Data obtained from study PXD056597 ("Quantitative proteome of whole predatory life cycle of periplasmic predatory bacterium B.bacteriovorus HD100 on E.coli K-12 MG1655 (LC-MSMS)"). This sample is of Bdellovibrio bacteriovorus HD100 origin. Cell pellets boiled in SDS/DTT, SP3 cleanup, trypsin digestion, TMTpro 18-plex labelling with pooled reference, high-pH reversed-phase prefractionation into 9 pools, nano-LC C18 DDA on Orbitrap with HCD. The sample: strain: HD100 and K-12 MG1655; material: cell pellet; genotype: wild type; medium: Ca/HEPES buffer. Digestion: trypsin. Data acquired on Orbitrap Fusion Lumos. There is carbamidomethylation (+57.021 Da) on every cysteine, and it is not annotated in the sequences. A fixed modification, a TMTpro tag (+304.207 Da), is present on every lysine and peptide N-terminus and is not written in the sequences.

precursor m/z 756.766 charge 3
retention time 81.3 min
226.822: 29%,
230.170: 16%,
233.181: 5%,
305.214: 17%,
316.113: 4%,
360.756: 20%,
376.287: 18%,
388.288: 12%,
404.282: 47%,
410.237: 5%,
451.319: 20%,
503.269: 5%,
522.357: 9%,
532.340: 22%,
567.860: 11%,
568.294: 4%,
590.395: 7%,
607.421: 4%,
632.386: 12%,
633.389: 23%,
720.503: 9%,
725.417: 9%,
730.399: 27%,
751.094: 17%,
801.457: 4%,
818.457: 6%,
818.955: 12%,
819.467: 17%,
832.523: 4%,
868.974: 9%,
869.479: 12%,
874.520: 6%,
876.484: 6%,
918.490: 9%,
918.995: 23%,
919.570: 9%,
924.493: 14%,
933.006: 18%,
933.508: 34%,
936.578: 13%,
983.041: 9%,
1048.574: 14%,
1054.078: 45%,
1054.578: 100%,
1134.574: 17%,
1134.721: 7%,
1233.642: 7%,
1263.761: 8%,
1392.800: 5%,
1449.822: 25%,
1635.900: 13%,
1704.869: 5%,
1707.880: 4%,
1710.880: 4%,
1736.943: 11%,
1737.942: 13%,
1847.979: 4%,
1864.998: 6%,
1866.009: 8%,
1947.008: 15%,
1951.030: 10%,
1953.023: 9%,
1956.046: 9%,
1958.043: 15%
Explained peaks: y1 at 451.319, y2 at 607.421, y3 at 720.503, y3²⁺ at 360.756, y5 at 936.578, y7 at 1134.721, y7²⁺ at 567.860, y8 at 1263.761, y8²⁺ at 632.386, y9 at 1392.800, y10 at 1449.822, y10²⁺ at 725.417, y11 at 1635.900, y11²⁺ at 818.457, y12 at 1736.943, y12²⁺ at 868.974, y13 at 1864.998, y13²⁺ at 933.006, b1 at 404.282, b2 at 532.340, b3 at 633.389, b4 at 819.467, b5 at 876.484, b7 at 1134.574, b8 at 1233.642, y2-NH3 at 590.395, y4-NH3 at 832.523, y13-NH3 at 1847.979, y13-NH3²⁺ at 924.493, b4-H2O at 801.457, a1 at 376.287, parent-NH3³⁺ at 751.094, internal GEE at 316.113, cleaved tag at 305.214, y12²⁺ M+1 at 869.479, y13²⁺ M+1 at 933.508, y12 M+1 at 1737.942, y13 M+1 at 1866.009
Candidate peptides:
1. VQTWGEEVVSEIRK - 99%
PTMs: only the fixed ones
Explained intensity: 55%
Backbone bonds with an ion: 12 of 13
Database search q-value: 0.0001
From protein: Protein translocase subunit SecE (secE, Q6MJ01)
Taxon: Bdellovibrio bacteriovorus